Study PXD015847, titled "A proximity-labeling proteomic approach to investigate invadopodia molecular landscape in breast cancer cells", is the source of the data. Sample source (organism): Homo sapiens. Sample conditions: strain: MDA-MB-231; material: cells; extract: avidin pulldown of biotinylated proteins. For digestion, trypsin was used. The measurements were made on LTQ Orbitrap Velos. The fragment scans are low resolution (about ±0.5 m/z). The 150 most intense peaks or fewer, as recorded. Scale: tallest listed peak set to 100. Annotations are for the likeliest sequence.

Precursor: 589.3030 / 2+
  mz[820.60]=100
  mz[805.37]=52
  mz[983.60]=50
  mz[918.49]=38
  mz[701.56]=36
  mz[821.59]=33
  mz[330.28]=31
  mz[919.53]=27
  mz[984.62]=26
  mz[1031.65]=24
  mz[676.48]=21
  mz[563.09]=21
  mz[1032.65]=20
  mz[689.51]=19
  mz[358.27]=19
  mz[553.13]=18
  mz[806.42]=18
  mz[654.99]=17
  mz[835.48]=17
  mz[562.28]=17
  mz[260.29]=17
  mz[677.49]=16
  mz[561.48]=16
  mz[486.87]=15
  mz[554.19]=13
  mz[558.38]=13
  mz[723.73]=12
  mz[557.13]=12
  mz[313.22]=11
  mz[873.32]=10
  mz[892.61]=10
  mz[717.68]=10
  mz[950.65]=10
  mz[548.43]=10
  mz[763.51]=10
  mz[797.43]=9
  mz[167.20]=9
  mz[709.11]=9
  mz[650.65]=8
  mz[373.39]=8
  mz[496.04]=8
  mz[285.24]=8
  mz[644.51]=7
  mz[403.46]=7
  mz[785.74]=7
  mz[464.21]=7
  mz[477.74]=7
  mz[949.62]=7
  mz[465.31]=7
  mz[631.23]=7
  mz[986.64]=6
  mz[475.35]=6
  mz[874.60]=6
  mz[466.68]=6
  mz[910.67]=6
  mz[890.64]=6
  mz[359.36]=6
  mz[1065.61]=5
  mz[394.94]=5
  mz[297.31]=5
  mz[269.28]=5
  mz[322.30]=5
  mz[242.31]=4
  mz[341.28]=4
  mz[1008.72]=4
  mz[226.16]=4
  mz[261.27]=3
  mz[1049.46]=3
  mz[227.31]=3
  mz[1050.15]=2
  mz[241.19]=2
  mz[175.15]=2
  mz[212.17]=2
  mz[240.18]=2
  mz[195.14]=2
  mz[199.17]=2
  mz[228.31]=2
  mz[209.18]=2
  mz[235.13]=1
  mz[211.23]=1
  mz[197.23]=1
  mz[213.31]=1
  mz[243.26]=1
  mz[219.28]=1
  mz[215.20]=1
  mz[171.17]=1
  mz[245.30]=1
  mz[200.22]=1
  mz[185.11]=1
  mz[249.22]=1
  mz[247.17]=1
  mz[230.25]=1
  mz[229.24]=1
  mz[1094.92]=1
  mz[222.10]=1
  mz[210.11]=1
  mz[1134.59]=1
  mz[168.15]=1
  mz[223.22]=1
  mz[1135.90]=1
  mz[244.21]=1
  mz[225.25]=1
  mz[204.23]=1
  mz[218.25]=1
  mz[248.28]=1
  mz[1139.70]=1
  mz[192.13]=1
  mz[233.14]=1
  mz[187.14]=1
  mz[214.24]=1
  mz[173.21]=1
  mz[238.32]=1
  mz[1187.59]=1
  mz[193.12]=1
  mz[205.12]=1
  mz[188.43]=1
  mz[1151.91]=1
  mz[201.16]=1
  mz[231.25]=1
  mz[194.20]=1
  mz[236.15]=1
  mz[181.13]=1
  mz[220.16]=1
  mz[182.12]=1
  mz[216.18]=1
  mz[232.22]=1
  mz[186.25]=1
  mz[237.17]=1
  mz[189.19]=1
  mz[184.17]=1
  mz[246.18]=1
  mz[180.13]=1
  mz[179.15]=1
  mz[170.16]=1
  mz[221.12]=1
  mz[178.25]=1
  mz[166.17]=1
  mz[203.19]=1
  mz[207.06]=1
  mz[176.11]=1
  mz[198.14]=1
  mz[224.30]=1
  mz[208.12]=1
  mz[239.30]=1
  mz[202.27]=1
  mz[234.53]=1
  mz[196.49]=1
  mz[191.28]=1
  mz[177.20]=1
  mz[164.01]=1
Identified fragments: 260.29 y2 | 373.39 y3 | 763.51 y6 | 820.60 y7 | 983.60 y8 | 195.14 b1 | 358.27 b2 | 562.28 b4 | 676.48 b5 | 805.37 b6 | 918.49 b7 | 1031.65 b8 | 242.31 y2-H2O | 167.20 a1 | 330.28 a2 | 359.36 b2+i | 806.42 b6+i | 821.59 y7+i | 919.53 b7+i | 984.62 y8+i
Proposed peptides: {"[Carbamidomethyl]-HYGFNEILK": 0.50, "H[Carbamidomethyl]YGFNEILK": 0.40}
Precursor neutral mass: 1176.591 Da